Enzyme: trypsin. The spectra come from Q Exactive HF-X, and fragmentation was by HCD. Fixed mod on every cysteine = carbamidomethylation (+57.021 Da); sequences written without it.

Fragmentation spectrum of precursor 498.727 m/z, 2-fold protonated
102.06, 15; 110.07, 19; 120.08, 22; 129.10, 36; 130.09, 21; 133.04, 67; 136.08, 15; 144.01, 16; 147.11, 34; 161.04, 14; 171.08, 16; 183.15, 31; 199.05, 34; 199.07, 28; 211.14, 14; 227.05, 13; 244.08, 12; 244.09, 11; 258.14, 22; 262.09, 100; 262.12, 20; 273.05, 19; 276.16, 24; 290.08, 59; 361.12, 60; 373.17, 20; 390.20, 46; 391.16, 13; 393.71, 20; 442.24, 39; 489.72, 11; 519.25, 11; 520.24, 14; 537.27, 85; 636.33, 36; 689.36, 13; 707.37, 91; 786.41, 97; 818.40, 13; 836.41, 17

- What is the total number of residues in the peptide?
  Its length is 8 residues.

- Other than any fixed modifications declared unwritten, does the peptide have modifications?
  No modifications to list.

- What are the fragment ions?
  102.06 is imm. E; 120.08 is imm. F; 129.10 is y1-H2O; 130.09 is y1-NH3; 133.04 is a1; 147.11 is y1; 244.09 is NE internal; 258.14 is y2-H2O; 262.09 is a2; 262.12 is FN internal; 276.16 is y2; 290.08 is b2; 361.12 is b3; 373.17 is y3-NH3; 390.20 is y3; 391.16 is FNE internal; 489.72 is precursor-H2O 2+; 519.25 is y4-H2O; 520.24 is y4-NH3; 537.27 is y4; 636.33 is y5; 689.36 is y6-H2O; 707.37 is y6; 818.40 is y7-H2O; 836.41 is y7

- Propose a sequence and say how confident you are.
  CEAVFNEK
Reliability: 0.99
Close rivals: none close

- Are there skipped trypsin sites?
  The peptide contains none.

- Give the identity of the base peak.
  That peak, m/z 262.09, is a2: the first 2 residues (CE), charge 1+, minus CO.

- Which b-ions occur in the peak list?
  b2 and b3.